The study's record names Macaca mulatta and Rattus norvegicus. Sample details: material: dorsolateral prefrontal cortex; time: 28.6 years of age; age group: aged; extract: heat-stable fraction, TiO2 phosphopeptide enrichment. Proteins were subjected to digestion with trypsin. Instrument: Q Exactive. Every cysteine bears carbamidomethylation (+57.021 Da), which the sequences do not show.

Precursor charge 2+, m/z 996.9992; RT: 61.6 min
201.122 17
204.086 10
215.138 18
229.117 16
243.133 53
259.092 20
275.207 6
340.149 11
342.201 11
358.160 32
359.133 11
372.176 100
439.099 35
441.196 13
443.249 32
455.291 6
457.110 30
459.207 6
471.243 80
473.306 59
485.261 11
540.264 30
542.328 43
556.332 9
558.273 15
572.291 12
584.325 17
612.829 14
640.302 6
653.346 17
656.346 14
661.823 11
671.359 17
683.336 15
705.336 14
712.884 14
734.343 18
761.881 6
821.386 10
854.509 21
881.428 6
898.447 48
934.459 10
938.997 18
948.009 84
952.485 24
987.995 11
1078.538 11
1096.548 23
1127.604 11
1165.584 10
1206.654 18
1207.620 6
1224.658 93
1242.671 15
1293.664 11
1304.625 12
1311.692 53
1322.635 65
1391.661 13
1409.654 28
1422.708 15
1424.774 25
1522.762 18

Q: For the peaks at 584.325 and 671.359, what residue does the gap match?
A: Gap of 87.034 observed, consistent with residue mass 87.032 for serine (S).

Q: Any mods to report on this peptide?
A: Yes, the following: phosphorylation on S14.

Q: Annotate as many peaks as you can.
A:
y2 +KK	275.207
y4 +PT	473.306
y5 +S[Phospho]	640.302
y8 +PSK	952.485
y10 +GS	1096.548
y12 +PE	1322.635
y12^2+	661.823
y13 +S	1409.654
y13^2+	705.336
y14 +L	1522.762
y14^2+	761.881
b2 +IE	243.133
b3 +E	372.176
b4 +V	471.243
b5 +L	584.325
b6 +S	671.359
y4-H2O	455.291
y5-H3PO4	542.328
y8-H3PO4	854.509
y10-H2O	1078.538
y10-NH3^2+	540.264
y11-H3PO4	1127.604
y12-H3PO4	1224.658
y12-H2O	1304.625
y12-H3PO4^2+	612.829
y13-H3PO4	1311.692
y13-H2O	1391.661
y13-H3PO4^2+	656.346
y14-H3PO4	1424.774
y14-H3PO4^2+	712.884
b6-H2O	653.346
b14-H3PO4	1422.708
a2	215.138
a4	443.249
a5	556.332
parent-H3PO4^2+	948.009
parent-H2O^2+	987.995
LS internal	201.122
EV internal	229.117
EE internal	259.092
EEV-H2O internal	340.149
EVL internal	342.201
EEV internal	358.160

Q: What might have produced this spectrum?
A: IEEVLSPEGSPSKS[Phospho]PTKK [0.98]

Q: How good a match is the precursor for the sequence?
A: A theoretical m/z of 996.9981 puts the error at +1.1 ppm.

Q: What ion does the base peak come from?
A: The identity of the m/z 372.176 peak is b3: the first 3 residues (IEE), charge 1+.